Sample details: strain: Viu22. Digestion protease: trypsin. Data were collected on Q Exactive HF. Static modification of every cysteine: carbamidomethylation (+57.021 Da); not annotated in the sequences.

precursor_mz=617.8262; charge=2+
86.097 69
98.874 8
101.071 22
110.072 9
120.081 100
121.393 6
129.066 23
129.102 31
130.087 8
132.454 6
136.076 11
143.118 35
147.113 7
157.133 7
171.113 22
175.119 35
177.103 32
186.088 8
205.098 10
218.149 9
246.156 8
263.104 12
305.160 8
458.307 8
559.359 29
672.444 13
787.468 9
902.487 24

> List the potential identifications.
GAGFDDLTVLAR (prob. 99%)

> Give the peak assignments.
  175.119 y(1) +R
  246.156 y(2) +A
  458.307 y(4) +VL
  559.359 y(5) +T
  672.444 y(6) +L
  787.468 y(7) +D
  902.487 y(8) +D
  129.066 b(2) +GA
  186.088 b(3) +G
  101.071 a(2)
  177.103 internal GF-CO
  205.098 internal GF
  263.104 internal FD
  86.097 imm(L/I)
  120.081 imm(F)

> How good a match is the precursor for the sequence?
Compared with the calculated m/z (617.8250), the error amounts to +2.0 ppm.

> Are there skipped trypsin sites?
It has none.

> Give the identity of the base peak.
The ion observed at m/z 120.081 is imm(F). It represents the immonium ion of phenylalanine.